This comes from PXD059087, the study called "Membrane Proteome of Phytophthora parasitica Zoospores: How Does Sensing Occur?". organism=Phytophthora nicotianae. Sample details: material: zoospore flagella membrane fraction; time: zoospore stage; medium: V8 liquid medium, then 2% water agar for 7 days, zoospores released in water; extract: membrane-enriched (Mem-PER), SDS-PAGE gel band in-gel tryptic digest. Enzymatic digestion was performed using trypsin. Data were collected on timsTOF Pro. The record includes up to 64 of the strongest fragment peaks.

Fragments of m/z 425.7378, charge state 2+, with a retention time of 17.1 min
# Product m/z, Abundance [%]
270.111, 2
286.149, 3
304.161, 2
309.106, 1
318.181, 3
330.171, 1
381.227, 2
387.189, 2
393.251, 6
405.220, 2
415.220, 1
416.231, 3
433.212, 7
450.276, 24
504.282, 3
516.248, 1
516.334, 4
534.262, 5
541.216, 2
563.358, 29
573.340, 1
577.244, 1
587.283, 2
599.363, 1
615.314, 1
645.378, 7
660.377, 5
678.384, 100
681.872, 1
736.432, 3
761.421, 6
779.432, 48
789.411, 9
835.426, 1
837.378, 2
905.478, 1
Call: ATDIGFVK, probability 99%
Calculated mass: 849.4596 Da
Backbone bonds with an ion: 5 of 7
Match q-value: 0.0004
Measured neutral mass: 849.461 Da
Stretches of unproven order: F6-K8
Matched peaks: y3 at 393.251, y4 at 450.276, y5 at 563.358, y6 at 678.384, y7 at 779.432, y6-H2O at 660.377, y7-H2O at 761.421, b3-H2O at 270.111, b6-H2O at 587.283, internal IGF at 318.181, internal TDIG at 387.189, internal DIGF at 433.212